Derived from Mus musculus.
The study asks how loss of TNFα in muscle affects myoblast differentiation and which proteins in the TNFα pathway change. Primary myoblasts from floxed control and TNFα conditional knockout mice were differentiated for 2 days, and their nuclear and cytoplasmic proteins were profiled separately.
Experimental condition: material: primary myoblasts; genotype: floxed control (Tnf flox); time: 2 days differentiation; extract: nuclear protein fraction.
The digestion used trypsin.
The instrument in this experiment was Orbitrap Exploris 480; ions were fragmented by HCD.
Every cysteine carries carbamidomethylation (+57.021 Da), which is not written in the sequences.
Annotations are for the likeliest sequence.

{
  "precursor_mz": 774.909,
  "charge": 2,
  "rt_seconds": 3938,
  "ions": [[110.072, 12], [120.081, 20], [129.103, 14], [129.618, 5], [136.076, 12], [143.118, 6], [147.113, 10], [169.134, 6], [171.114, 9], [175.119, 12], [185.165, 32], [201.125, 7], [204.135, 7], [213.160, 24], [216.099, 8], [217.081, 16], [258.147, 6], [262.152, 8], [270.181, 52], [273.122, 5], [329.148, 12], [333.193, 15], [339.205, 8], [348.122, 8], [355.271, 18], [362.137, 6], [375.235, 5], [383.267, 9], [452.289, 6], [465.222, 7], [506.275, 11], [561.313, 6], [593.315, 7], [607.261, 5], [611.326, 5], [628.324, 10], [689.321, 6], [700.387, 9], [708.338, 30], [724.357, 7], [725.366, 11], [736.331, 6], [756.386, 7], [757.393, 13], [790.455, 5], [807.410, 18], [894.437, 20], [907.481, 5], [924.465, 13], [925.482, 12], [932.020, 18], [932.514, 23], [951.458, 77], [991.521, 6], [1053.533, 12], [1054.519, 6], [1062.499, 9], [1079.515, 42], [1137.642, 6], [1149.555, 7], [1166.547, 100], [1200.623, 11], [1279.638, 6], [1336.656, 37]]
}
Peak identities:
int LG-CO	143.118
int LG	171.114
y1	175.119
a2	185.165
int LS	201.125
b2	213.160
int SQ	216.099
int GLS	258.147
y2	262.152
b3	270.181
int SQG	273.122
a4	355.271
y3	375.235
b4	383.267
b5-H2O	452.289
y4	506.275
y6	708.338
y14^2+	725.366
y7	807.410
y8	894.437
y9	951.458
y10-NH3	1062.499
y10	1079.515
y11	1166.547
y12	1279.638
y13	1336.656
Peptide candidates: {"VLGLSQGSVSDMLSR": "99%"}
Matched intensity: 61%
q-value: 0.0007
Stretches of unproven order: S10-D11